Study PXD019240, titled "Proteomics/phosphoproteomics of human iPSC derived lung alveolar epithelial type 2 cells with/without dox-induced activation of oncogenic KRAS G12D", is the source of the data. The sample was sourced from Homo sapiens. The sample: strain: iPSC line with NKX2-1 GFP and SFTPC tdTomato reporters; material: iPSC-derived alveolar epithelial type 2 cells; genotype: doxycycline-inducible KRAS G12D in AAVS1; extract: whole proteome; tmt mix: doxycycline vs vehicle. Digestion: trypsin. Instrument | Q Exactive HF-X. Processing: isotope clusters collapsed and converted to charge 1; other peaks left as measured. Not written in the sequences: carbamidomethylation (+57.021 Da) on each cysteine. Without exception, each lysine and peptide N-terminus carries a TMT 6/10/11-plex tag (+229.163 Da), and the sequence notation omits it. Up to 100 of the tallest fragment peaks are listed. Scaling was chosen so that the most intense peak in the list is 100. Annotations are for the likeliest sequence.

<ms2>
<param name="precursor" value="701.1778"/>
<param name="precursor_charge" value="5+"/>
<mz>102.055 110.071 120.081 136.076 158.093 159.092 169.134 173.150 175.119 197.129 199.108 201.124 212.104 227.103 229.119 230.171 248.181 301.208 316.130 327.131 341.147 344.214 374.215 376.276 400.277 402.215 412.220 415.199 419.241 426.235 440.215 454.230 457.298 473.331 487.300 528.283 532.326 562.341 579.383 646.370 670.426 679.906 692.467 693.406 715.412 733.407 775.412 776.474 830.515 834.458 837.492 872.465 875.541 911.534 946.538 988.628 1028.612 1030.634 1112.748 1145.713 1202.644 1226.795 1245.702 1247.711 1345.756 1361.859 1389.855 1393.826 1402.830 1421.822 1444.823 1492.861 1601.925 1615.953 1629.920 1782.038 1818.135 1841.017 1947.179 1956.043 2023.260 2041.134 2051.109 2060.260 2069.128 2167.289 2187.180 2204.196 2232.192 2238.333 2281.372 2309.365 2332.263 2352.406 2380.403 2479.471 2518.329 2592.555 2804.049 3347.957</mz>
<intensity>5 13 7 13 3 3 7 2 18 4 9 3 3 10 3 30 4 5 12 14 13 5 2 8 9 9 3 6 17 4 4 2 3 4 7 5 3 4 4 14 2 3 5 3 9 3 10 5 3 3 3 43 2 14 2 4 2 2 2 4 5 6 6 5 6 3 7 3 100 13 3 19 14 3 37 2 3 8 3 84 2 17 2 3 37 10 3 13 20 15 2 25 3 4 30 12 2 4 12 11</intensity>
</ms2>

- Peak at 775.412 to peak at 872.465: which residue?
  It works out to 97.053, which fits proline (P) (residue mass 97.053).

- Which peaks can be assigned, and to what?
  {"y1+ +R": 175.12, "y3+ +PF": 419.24, "y4+ +I": 532.33, "y5+ +N": 646.37, "y6+ +E": 775.41, "y7+ +P": 872.47, "b1+ +A": 301.21, "b2+ +V": 400.28, "b6+": 1145.71, "b8+ +FE": 1421.82, "b9+ +A": 1492.86, "b10+ +H": 1629.92, "b12+ +PN": 1841.02, "b13+ +D": 1956.04, "b14+ +L": 2069.13, "b15+ +Y": 2232.19, "y1-NH3+": 158.09, "y3-NH3+": 402.22, "b14-H2O+": 2051.11, "a8+": 1393.83, "a10+": 1601.93, "a14+": 2041.13, "a15+": 2204.20, "PND internal": 327.13, "PEN internal": 341.15, "PNDL internal": 440.22, "LPEN internal": 454.23, "immonium E": 102.06, "immonium H": 110.07, "immonium F": 120.08, "immonium Y": 136.08, "tag ion": 230.17}

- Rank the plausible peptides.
  AVPYQKFEAHPNDLYVEGLPENIPFR (prob. 99%)